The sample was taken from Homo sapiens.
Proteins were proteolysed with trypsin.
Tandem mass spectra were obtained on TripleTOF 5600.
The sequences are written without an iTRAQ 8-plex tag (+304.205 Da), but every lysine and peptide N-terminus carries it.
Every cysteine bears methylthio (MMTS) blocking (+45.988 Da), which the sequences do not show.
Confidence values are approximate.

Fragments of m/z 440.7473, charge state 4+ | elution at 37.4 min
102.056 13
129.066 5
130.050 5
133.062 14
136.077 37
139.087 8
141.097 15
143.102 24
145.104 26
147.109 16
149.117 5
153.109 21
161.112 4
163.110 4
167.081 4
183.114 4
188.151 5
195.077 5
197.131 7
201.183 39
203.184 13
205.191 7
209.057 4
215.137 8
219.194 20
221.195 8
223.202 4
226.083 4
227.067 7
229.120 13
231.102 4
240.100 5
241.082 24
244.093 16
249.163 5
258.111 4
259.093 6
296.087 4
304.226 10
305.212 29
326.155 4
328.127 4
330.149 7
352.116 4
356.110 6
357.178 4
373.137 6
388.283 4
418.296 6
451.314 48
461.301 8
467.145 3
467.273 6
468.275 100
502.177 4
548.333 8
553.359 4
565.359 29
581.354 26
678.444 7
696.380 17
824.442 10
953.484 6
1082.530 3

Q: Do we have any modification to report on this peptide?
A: No, none to report.

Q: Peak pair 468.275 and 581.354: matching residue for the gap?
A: Here the gap is 113.079, a match for leucine or isoleucine (L/I) with its residue mass of 113.084.

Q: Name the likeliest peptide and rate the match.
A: YIDQEELNK (0.99)

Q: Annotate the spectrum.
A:
* 451.314 = y1
* 565.359 = y2
* 678.444 = y3
* 468.275 = b1
* 581.354 = b2
* 696.380 = b3
* 824.442 = b4
* 953.484 = b5
* 1082.530 = b6
* 548.333 = y2-17
* 553.359 = a2
* 357.178 = int. IDQ
* 373.137 = int. DQE
* 502.177 = int. DQEE
* 102.056 = immonium E
* 136.077 = immonium Y
* 305.212 = tag ion